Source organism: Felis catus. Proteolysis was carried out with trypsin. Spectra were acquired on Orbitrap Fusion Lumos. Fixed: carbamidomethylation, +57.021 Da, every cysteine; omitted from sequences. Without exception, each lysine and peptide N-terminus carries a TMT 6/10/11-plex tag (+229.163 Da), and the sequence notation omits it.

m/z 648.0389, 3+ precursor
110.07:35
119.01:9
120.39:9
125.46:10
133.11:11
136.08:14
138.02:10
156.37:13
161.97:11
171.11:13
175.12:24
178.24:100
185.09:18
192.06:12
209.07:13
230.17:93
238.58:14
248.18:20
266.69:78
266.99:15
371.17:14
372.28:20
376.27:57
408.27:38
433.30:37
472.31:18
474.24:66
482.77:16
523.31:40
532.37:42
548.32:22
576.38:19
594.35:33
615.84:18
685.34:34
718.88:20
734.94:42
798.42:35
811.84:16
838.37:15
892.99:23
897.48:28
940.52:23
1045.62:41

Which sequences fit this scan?
EDPNLVPSITDKR (very strong)

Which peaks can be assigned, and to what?
  175.12 y1
  532.37 y2
  266.69 y2++
  1045.62 y7
  523.31 y7++
  734.94 y11++
  474.24 b2
  685.34 b4
  798.42 b5
  897.48 b6
  230.17 tag ion

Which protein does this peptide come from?
Cytochrome c oxidase subunit 5B, mitochondrial (COX5B, A0ABI7XUB4), residues 75 to 87.

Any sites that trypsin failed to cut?
Count: 1. Location: after K12.